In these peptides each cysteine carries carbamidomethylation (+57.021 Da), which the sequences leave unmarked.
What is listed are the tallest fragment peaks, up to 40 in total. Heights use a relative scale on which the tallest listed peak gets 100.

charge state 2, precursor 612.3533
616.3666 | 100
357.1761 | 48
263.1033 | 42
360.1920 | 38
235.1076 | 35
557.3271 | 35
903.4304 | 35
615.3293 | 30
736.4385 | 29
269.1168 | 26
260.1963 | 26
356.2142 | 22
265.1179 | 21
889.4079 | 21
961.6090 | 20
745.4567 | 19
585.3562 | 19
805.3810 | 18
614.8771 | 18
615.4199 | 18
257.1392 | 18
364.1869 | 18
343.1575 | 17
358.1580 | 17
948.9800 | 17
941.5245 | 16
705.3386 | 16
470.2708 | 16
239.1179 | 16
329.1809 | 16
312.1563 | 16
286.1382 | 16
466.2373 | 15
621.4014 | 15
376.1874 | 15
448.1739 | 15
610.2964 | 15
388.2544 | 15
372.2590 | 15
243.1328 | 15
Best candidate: DFLLTYVKPK, 90%
Calculated monoisotopic mass: 1222.6962 Da
Error: -3.4 ppm
Neutral mass: 1222.692 Da
Residues the ladder does not order: D1-F2, L4-V7, K8-K10
Annotated peaks:
616.3666 | 100 "?"
357.1761 | 48 "?"
263.1033 | 42 "b2"
360.1920 | 38 "?"
235.1076 | 35 "a2"
557.3271 | 35 "?"
903.4304 | 35 "?"
615.3293 | 30 "?"
736.4385 | 29 "?"
269.1168 | 26 "?"
260.1963 | 26 "?"
356.2142 | 22 "?"
265.1179 | 21 "?"
889.4079 | 21 "?"
961.6090 | 20 "y8"
745.4567 | 19 "?"
585.3562 | 19 "?"
805.3810 | 18 "?"
614.8771 | 18 "?"
615.4199 | 18 "?"
257.1392 | 18 "?"
364.1869 | 18 "?"
343.1575 | 17 "?"
358.1580 | 17 "?"
948.9800 | 17 "?"
941.5245 | 16 "?"
705.3386 | 16 "?"
470.2708 | 16 "?"
239.1179 | 16 "?"
329.1809 | 16 "?"
312.1563 | 16 "?"
286.1382 | 16 "?"
466.2373 | 15 "?"
621.4014 | 15 "?"
376.1874 | 15 "b3"
448.1739 | 15 "?"
610.2964 | 15 "?"
388.2544 | 15 "?"
372.2590 | 15 "y3"
243.1328 | 15 "?"

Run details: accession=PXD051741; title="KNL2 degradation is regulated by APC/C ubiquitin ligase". The sample analysed here came from Arabidopsis thaliana. Sample conditions: extract: IgG bead affinity purification, in-gel tryptic digest. Digest: trypsin. Spectra from maXis.